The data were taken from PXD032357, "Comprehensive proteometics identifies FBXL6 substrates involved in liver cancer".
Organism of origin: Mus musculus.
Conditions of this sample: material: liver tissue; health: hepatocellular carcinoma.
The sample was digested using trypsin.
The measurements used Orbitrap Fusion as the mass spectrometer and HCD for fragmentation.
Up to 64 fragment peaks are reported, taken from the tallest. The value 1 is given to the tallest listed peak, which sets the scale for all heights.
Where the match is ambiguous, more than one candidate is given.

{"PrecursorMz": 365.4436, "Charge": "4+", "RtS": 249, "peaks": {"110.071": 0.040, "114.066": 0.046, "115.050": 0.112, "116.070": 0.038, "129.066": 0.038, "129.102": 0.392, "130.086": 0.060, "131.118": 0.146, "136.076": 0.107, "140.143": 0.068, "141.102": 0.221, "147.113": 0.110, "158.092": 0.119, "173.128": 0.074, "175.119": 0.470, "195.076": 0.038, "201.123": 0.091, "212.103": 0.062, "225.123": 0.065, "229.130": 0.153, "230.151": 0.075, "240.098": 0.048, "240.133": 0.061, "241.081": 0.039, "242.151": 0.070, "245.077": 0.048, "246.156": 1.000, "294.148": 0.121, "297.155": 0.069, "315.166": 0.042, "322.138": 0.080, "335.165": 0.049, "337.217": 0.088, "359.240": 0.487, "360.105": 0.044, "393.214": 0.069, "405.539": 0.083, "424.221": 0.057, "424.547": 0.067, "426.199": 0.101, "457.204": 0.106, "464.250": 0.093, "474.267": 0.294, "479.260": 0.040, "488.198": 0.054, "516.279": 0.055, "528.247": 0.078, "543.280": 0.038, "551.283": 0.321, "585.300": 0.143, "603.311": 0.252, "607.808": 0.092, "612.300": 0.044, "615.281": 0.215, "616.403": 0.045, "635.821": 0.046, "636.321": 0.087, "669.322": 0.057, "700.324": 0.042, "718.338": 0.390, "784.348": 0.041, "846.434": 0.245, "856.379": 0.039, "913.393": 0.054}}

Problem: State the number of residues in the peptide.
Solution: 11 residues in total.

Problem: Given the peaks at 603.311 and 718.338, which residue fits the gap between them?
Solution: The interval measures 115.027 and matches aspartate (D), residue mass 115.027.

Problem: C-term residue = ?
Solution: Arginine [R].

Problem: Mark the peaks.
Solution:
175.119 → y1
246.156 → y2
359.240 → y3
474.267 → y4
603.311 → y5
718.338 → y6
846.434 → y7
242.151 → b2
158.092 → y1-NH3
229.130 → y2-NH3
585.300 → y5-H2O
700.324 → y6-H2O
225.123 → b2-NH3
245.077 → int(DE)
360.105 → int(DED)
488.198 → int(KDED)

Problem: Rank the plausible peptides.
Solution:
1) IQEK[GG]KDEDIAR (confidence 85%)
2) IQEKK[GG]DEDIAR (confidence 15%)
The peaks do not settle the modification site.

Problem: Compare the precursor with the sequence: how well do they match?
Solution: By calculation the m/z is 365.4441, which means an error of -1.5 ppm.